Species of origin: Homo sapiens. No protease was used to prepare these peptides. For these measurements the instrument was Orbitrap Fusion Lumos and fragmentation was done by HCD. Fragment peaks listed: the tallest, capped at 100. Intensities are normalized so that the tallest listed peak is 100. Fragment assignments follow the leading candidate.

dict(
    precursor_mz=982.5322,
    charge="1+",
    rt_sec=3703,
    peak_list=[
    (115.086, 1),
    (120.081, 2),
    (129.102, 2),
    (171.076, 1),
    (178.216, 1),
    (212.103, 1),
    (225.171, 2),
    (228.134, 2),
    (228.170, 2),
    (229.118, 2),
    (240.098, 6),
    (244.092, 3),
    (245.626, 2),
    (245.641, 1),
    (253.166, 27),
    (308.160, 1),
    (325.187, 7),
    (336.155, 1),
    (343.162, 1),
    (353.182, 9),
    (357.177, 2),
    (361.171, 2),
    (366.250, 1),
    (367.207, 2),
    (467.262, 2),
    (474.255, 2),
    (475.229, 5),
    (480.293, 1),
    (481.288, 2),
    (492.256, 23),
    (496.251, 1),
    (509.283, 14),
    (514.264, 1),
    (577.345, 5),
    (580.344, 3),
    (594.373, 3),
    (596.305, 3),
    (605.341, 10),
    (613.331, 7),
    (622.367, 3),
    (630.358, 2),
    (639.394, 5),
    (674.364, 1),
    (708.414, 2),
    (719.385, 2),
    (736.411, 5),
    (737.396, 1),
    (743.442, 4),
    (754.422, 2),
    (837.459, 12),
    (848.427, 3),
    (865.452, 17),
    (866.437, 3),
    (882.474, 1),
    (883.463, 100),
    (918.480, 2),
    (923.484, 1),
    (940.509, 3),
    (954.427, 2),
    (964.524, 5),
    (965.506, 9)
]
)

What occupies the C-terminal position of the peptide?
Residue: valine (V).

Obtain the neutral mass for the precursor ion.
Subtract 1.00728 from the m/z and multiply the result by 1: 981.525 Da.

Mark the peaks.
- 361.171: y3+ +NEV
- 474.255: y4+ +I
- 630.358: y5+ +R
- 743.442: y6+ +I
- 240.098: b2+ +[Gln->pyro-Glu]-QQ
- 353.182: b3+ +I
- 509.283: b4+ +R
- 622.367: b5+ +I
- 736.411: b6+ +N
- 865.452: b7+ +E
- 229.118: y2-H2O+
- 343.162: y3-H2O+
- 613.331: y5-NH3+
- 492.256: b4-NH3+
- 605.341: b5-NH3+
- 719.385: b6-NH3+
- 848.427: b7-NH3+
- 212.103: a2+
- 325.187: a3+
- 481.288: a4+
- 594.373: a5+
- 708.414: a6+
- 837.459: a7+
- 964.524: precursor-H2O+
- 965.506: precursor-NH3+
- 357.177: internal INE

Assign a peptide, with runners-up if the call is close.
[Gln->pyro-Glu]-QQIRINEV
Est. probability: 99%
Lower-ranked matches: none

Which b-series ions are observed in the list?
b2, b3, b4, b5, b6 and b7.

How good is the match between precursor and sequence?
A theoretical m/z of 982.5316 puts the error at +0.6 ppm.